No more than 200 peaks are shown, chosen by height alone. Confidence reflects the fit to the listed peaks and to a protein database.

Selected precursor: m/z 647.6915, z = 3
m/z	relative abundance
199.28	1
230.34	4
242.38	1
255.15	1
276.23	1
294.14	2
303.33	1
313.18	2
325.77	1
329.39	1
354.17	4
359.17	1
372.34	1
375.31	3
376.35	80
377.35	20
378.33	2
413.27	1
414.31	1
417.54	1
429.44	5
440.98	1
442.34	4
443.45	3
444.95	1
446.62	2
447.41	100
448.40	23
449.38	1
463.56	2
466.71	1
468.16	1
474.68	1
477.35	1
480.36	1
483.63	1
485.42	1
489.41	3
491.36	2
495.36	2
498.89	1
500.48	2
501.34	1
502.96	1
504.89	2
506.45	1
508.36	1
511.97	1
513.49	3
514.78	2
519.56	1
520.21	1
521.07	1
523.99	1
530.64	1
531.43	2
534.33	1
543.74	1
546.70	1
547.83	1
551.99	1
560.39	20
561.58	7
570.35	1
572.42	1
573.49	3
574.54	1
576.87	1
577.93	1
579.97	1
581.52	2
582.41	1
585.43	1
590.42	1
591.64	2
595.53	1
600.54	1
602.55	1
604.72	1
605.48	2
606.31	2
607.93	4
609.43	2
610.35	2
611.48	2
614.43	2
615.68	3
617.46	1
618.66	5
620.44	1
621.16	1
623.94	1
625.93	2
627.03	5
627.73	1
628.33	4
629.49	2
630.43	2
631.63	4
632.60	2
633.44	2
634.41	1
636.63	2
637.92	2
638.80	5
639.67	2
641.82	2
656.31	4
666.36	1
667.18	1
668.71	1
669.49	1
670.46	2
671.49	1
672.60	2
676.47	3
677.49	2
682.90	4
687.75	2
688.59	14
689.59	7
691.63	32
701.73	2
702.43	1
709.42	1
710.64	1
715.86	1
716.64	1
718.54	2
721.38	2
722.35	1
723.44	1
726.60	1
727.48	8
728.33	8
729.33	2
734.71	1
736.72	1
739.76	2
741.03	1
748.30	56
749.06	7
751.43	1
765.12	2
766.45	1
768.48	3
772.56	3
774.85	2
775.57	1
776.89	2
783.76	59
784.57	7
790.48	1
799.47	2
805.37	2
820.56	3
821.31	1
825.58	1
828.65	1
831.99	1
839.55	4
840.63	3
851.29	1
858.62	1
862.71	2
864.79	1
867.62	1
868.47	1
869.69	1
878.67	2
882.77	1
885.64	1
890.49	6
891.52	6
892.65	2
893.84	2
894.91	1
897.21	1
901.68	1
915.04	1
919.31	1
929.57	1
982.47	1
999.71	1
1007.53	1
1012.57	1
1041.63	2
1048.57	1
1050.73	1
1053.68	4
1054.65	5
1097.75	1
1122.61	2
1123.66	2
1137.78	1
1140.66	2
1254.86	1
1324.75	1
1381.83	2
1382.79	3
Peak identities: 376.35 = y1+ +K(+229.16), 447.41 = y2+ +A, 560.39 = y3+ +L, 631.63 = y4+ +A, 688.59 = y5+ +G, 607.93 = y9++, 628.33 = b6+, 727.48 = b7+ +V, 890.49 = b8+ +Y, 1053.68 = b9+ +Y, 691.63 = b13++, 748.30 = b14++ +L, 783.76 = b15++ +A, 429.44 = y2-H2O+, 354.17 = b4-H2O+, 377.35 = y1+ M+1, 448.40 = y2+ M+1, 561.58 = y3+ M+1, 629.49 = b6+ M+1, 632.60 = y4+ M+1, 689.59 = y5+ M+1
Sequence: GQSVQQVYYSIGALAK(+229.16) [high, 99%]
Molecular formula: C85[13C]4H142N21[15N]O26 | Calculated mass: 1940.0570 Da | Mass error: -2.2 ppm | Cleavages seen: 9 of 15 | Protein match: Myosin-6 (Myh6, Q02566) | Residues whose order the peaks leave open: G1-Q6, S10-I11

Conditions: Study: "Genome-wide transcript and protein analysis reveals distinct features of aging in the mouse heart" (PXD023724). Biological source: Mus musculus. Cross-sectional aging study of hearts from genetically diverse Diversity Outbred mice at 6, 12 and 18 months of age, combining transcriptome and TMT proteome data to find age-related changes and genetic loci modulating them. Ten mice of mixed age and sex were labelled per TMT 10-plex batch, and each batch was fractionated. Conditions of this sample: strain: Diversity Outbred; material: heart; mixed in run: 10 mice of ages 6, 12 and 18 months, both sexes. Enzyme: trypsin. Spectra were recorded on Orbitrap Fusion using CID fragmentation. Expect fragment mass errors of up to 0.5 m/z.